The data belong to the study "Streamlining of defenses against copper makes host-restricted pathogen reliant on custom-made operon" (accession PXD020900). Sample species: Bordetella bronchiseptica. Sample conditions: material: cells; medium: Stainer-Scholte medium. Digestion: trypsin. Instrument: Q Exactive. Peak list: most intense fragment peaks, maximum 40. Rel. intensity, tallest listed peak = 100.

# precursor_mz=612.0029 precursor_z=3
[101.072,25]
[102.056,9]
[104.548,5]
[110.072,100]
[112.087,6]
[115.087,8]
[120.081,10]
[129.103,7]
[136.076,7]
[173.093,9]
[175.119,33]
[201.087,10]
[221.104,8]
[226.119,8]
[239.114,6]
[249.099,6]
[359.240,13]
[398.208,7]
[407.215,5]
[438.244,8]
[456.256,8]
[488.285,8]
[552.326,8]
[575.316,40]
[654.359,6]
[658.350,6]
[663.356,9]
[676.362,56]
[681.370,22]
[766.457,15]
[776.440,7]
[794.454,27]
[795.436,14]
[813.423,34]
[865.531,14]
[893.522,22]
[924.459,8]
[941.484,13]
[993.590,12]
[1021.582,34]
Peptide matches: {"EAVRPQLVQHTSEALR": "confident, 99%"}
PTMs: none | Elemental formula: C78H132N26O25 | Calculated monoisotopic mass: 1832.9857 Da | Precursor error: +0.6 ppm | Cleavages seen: 11 of 15 | Source protein: Cell division protein FtsZ (ftsZ, A0ABR4RDJ6) | Residues: 318-333 | Measured neutral mass: 1832.987 Da | Stretches of unproven order: E1-A2, V3-R4, P5-Q6, A14-L15
Assigned peaks: 101.072 [imm(Q)] | 102.056 [a1] | 110.072 [imm(H)] | 112.087 [imm(R-17)] | 173.093 [a2] | 175.119 [y1] | 201.087 [b2] | 221.104 [HT-18 internal] | 226.119 [PQ internal] | 239.114 [HT internal] | 359.240 [y3] | 398.208 [y7-18^2] | 407.215 [y7^2] | 438.244 [b4-18] | 456.256 [b4] | 488.285 [y4] | 575.316 [y5] | 658.350 [y6-18] | 663.356 [b6-18] | 676.362 [y6] | 681.370 [b6] | 766.457 [a7] | 776.440 [b7-18] | 794.454 [b7] | 813.423 [y7] | 865.531 [a8] | 893.522 [b8] | 924.459 [y8-17] | 941.484 [y8] | 993.590 [a9] | 1021.582 [b9]